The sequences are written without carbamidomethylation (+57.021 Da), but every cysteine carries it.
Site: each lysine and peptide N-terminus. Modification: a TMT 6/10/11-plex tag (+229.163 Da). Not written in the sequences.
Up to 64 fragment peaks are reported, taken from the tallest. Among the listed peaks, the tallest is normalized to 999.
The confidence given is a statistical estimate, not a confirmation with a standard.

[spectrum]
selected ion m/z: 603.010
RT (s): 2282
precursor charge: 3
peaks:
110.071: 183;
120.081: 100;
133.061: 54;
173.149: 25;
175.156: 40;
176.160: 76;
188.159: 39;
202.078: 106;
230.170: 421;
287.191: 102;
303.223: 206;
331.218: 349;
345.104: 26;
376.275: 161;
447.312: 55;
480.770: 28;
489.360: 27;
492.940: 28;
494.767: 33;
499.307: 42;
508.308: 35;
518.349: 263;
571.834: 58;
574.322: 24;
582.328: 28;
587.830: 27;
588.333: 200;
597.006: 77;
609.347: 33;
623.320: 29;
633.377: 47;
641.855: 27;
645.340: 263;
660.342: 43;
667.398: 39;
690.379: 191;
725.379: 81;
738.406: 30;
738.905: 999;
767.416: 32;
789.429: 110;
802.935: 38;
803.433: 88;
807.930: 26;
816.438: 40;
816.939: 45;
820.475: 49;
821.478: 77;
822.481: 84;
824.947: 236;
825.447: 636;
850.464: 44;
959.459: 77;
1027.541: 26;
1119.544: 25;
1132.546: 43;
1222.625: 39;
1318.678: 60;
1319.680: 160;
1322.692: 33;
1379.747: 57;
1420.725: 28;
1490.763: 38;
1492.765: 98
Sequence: TPPAAIQLMDAAK and a sodium ion in place of a proton (+21.982 Da), position not fixed by the fragments (probable, 90%)
Precursor neutral mass: 1806.008 Da
Fragment annotation:
230.170 → cleaved tag
303.223 → a1
331.218 → b1
376.275 → y1
447.312 → y2
492.940 → y12+++
518.349 → y3
597.006 → prec-H2O+++
641.855 → y10++
667.398 → b5
690.379 → y11++
738.905 → y12++
1027.541 → y7
1379.747 → y11

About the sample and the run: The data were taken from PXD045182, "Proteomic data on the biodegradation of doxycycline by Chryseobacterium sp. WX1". The sample is from Chryseobacterium sp. P567. Recorded for this sample: strain: WX1; material: cells; time: 24 h; medium: doxycycline degradation medium. For digestion, trypsin was used. Note that the data were acquired on Orbitrap Exploris 480 with HCD fragmentation.